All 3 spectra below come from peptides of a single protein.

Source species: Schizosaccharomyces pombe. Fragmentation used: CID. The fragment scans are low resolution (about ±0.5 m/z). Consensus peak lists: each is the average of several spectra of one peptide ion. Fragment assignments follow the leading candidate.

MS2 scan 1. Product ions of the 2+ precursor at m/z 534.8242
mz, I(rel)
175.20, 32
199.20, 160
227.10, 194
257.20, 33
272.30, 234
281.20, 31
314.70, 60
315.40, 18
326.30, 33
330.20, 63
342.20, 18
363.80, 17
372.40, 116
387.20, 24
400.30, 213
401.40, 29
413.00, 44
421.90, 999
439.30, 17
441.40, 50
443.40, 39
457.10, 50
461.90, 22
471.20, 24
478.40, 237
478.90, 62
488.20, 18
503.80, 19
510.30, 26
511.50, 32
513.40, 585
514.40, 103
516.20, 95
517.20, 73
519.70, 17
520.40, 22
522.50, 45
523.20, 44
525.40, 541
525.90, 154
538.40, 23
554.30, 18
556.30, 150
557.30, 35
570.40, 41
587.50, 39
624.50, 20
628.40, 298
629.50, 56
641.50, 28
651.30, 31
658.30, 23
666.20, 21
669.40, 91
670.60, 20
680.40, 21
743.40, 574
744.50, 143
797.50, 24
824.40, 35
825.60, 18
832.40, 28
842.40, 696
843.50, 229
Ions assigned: 175.20: y1 +R, 272.30: y2 +P, 400.30: y3 +K, 513.40: y4 +I, 257.20: y4(2+), 628.40: y5 +D, 314.70: y5(2+), 743.40: y6 +D, 372.40: y6(2+), 842.40: y7 +V, 421.90: y7(2+), 478.40: y8(2+) +L, 227.10: b2 +LL, 326.30: b3 +V, 441.40: b4 +D, 556.30: b5 +D, 669.40: b6 +I, 797.50: b7 +K, 824.40: y7-H2O, 538.40: b5-H2O, 651.30: b6-H2O, 199.20: a2, 525.40: parent-H2O(2+), 401.40: y3 iso1, 514.40: y4 iso1, 557.30: b5 iso1, 629.50: y5 iso1, 670.60: b6 iso1, 744.50: y6 iso1, 825.60: y7-H2O iso1, 843.50: y7 iso1
Proposed sequence: LLVDDIKPR
Chance of being right: 99%
Other possibilities: nothing close

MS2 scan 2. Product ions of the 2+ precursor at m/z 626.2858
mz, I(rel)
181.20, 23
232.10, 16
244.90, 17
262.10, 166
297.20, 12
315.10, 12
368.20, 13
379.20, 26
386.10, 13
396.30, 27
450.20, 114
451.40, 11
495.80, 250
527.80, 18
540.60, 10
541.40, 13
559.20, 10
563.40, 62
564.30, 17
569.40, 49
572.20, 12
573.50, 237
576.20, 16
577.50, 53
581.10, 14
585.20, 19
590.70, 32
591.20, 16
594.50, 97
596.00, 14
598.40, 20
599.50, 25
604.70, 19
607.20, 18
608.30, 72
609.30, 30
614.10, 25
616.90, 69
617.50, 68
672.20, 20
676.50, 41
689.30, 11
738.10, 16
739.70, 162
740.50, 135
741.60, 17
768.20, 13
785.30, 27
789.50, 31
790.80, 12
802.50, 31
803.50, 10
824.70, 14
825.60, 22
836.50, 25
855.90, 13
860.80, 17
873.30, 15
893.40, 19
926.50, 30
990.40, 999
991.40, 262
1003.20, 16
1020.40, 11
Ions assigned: 379.20: y3 +M[Oxidation]GR, 450.20: y4 +A, 563.40: y5 +I, 676.50: y6 +L, 836.50: y7 +C[Carbamidomethyl], 990.40: y9 +PG, 495.80: y9(2+), 569.40: y10(2+) +M[Oxidation], 262.10: b2 +NM[Oxidation], 802.50: b7, 785.30: b7-NH3, 617.50: parent-H2O(2+), 451.40: y4 iso1, 564.30: y5 iso1, 803.50: b7 iso1, 991.40: y9 iso1
Proposed sequence: NM[Oxidation]PGC[Carbamidomethyl]LIAM[Oxidation]GR
Chance of being right: 99%
Other possibilities: nothing close

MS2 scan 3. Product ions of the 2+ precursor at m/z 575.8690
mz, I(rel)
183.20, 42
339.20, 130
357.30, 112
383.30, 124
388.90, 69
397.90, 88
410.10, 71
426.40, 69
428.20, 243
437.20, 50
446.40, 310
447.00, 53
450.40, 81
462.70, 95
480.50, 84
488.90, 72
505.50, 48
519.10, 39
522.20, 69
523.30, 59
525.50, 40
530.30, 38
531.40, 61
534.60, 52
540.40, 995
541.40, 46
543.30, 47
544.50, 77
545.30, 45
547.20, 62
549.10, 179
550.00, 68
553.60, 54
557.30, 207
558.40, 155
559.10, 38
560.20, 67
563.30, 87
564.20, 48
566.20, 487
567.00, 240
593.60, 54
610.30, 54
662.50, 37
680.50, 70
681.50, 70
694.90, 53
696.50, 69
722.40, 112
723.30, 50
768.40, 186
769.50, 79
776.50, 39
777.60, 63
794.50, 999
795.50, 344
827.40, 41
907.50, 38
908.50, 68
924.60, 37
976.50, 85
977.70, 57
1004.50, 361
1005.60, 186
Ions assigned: 357.30: y3 +PIK, 768.40: y7, 924.60: y8 +R, 462.70: y8(2+), 383.30: b3 +IIR, 480.50: b4 +P, 593.60: b5 +L, 680.50: b6 +S, 794.50: b7 +N, 397.90: b7(2+), 446.40: b8(2+) +P, 1004.50: b9 +I, 339.20: y3-H2O, 907.50: y8-NH3, 662.50: b6-H2O, 776.50: b7-H2O, 777.60: b7-NH3, 769.50: y7 iso1, 795.50: b7 iso1, 1005.60: b9 iso1
Proposed sequence: IIRPLSNPIK
Chance of being right: 99%
Other possibilities: nothing close

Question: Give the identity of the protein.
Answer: Dihydroxy-acid dehydratase, mitochondrial (SPAC17G8.06c, Q10318).

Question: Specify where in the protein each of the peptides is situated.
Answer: NMPGCLIAMGR (160-170), LLVDDIKPR (279-287), IIRPLSNPIK (402-411).

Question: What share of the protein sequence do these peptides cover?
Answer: The peptides include 30 of the 598 residues of the protein (5%).